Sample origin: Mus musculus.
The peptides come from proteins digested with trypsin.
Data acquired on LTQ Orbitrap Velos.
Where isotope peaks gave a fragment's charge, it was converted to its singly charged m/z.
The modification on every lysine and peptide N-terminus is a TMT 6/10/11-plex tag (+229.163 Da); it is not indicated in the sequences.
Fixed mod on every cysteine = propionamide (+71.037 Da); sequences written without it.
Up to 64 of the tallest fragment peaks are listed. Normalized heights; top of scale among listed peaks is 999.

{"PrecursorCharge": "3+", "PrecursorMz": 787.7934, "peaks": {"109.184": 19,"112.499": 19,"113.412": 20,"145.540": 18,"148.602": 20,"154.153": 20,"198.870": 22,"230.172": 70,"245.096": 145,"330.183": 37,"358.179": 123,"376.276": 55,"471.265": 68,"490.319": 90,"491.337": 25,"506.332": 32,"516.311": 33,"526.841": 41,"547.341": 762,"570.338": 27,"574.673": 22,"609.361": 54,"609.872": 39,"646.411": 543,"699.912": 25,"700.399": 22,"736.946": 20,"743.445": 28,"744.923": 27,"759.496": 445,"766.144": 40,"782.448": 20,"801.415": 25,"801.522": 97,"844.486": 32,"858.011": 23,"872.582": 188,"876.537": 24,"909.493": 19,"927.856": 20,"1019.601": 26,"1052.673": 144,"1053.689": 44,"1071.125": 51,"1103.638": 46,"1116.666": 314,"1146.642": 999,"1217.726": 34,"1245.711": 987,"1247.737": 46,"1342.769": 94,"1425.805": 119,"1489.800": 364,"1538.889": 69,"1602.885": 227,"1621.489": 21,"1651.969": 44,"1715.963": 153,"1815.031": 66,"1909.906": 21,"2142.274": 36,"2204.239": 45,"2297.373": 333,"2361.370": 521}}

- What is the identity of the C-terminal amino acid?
  The residue is lysine (K).

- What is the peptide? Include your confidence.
  VKDTEDVPM(ox)ILVGNK
Match confidence: 99%

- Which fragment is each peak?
  1146.642 b6, 1245.711 b7, 547.341 y3, 646.411 y4, 2361.370 precursor, 759.496 y5, 1489.800 b9, 1116.666 y8, 1602.885 b10, 872.582 y6, 1715.963 b11, 245.096 int. PM(ox), 1052.673 y8-CH4SO, 358.179 int. PM(ox)I, 1425.805 b9-CH4SO, 801.522 b3, 1342.769 b8, 490.319 y2, 230.172 cleaved tag, 1538.889 b10-CH4SO, 471.265 int. PM(ox)IL, 1815.031 b12, 376.276 y1, 1651.969 b11-CH4SO, 516.311 b5++